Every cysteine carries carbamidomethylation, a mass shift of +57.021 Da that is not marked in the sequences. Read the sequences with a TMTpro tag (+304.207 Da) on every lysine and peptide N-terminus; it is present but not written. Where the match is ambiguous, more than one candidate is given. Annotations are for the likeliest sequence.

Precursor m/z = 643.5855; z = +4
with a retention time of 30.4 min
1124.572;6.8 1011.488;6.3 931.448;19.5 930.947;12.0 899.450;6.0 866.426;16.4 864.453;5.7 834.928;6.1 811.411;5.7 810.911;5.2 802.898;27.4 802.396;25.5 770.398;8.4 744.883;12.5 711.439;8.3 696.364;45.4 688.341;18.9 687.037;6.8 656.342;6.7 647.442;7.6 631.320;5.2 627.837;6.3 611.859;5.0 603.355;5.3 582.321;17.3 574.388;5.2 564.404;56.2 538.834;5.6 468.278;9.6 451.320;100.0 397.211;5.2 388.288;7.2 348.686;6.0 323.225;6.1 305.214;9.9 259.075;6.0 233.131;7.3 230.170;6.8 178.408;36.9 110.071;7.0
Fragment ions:
451.32,y1
564.40,y2
711.44,y3
468.28,b1
582.32,b2
696.36,b3
864.45,b5
1011.49,b6
1124.57,b7
631.32,b8++
688.34,b9++
744.88,b10++
802.40,b11++
866.43,b12++
930.95,b13++
647.44,y3-CH4SO
110.07,immonium H
305.21,whole tag
802.90,b11++ iso1
931.45,b13++ iso1
Hits: {"YNNPAM[Oxidation]LHNIDQEM[Oxidation]LK": "99%"}
Mods: oxidation on M6 and oxidation on M14
Formula: C99[13C]14H181N25[15N]4O34S2
Precursor mass error: +0.4 ppm
Explained intensity: 73%
Cleavages seen: 14 of 15
Order not fixed by the main ion series: P4-A5

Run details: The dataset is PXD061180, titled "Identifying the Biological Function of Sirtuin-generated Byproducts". Derived from Homo sapiens. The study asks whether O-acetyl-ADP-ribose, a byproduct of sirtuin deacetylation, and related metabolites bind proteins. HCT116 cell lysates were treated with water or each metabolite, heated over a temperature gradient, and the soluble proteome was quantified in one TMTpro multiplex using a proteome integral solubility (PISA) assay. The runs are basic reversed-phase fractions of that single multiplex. Protease: trypsin. The measurements used Orbitrap Fusion Lumos as the mass spectrometer and HCD for fragmentation.